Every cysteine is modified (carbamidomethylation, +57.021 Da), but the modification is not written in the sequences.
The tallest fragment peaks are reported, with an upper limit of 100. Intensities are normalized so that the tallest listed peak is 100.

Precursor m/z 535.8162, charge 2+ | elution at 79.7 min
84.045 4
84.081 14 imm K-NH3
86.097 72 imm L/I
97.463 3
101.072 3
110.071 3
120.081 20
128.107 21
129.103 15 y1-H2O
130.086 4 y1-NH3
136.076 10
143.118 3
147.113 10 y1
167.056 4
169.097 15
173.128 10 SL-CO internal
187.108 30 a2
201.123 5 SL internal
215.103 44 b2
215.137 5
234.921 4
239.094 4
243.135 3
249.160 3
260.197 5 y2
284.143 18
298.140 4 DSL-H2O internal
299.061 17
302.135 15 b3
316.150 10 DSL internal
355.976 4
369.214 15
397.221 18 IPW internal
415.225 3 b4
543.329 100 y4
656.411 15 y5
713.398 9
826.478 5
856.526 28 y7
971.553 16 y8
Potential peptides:
1) VDSLIPWIK, 99%
Modified residues: none; Elemental formula: C52H83N11O13; Mass error: +0.6 ppm; Backbone bonds with an ion: 7 of 8; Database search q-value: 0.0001; From protein: Microtubule-actin cross-linking factor 1, isoforms 1/2/3/4/5 (MACF1, Q9UPN3); Taxon: Homo sapiens

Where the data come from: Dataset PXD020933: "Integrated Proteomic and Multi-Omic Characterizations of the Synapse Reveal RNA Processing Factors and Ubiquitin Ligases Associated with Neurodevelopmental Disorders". Species listed for the study: Homo sapiens and Mus musculus. Recorded for this sample: material: fetal cortex; time: third trimester; extract: postsynaptic density fraction. Protease used: trypsin. Precursors were fragmented using HCD; instrument: Q Exactive.